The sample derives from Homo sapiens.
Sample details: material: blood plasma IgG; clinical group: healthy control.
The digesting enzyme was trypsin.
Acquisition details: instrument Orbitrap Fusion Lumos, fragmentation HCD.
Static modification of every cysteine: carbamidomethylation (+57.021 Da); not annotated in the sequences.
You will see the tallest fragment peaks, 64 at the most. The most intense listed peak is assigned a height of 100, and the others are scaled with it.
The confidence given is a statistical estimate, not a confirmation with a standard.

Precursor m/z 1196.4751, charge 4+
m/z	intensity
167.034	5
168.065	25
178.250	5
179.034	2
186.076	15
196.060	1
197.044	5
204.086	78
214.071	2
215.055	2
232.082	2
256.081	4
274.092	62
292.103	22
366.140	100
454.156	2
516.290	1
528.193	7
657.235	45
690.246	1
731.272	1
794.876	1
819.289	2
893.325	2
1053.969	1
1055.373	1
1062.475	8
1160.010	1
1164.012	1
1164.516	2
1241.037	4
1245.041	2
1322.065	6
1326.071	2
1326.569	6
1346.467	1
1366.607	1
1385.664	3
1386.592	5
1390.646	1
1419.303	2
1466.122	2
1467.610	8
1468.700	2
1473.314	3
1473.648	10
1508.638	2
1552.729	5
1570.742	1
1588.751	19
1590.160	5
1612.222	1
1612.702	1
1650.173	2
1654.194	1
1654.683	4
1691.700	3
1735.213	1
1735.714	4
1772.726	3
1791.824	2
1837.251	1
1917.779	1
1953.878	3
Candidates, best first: no peptide assigned
Precursor neutral mass: 4781.871 Da